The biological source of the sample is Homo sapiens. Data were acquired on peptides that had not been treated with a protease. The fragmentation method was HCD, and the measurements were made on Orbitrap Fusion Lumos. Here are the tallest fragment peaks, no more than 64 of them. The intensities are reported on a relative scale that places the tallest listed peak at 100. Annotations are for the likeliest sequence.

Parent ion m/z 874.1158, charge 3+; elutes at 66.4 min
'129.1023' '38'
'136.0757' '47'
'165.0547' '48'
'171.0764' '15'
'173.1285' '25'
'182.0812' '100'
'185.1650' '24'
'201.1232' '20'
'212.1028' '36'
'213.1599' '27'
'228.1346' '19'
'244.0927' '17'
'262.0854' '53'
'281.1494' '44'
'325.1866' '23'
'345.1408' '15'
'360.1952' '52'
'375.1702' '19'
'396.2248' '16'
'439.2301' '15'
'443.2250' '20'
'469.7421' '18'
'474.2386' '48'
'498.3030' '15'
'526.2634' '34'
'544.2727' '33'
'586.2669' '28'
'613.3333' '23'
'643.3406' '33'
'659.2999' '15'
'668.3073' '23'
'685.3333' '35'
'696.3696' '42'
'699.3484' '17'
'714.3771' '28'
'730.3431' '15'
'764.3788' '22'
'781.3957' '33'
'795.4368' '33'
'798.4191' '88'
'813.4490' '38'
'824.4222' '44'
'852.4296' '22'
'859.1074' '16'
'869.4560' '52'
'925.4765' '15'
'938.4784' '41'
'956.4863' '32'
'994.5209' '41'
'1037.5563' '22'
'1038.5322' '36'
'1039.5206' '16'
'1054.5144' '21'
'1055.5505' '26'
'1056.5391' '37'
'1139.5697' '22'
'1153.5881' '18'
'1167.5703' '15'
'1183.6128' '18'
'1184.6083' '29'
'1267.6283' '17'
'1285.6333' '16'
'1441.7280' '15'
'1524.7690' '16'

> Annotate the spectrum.
immonium Y: 136.0757
int. TV-CO: 173.1285
y(1): 182.0812
a(2): 185.1650
int. TV: 201.1232
int. NP: 212.1028
b(2): 213.1599
int. NI: 228.1346
int. NE: 244.0927
int. M(ox)N: 262.0854
y(2): 281.1494
int. PNI: 325.1866
int. TNE: 345.1408
b(3): 360.1952
int. LM(ox)N: 375.1702
int. PNIA: 396.2248
int. NPNI: 439.2301
int. VQTN: 443.2250
b(4): 474.2386
b(6)-NH3: 668.3073
b(6): 685.3333
b(7)-NH3: 781.3957
b(7): 798.4191
y(7): 824.4222
b(8)-NH3: 852.4296
b(8): 869.4560
b(9)-H2O: 938.4784
b(9): 956.4863
y(9): 994.5209
b(10)-NH3: 1038.5322
b(10): 1055.5505
b(11): 1183.6128
b(12)-NH3: 1267.6283

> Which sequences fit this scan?
VLM(ox)NPNIASVQTNEVGLKQADTVY
Confidence: confident
Next best: nothing close

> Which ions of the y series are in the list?
y1, y2, y7 and y9.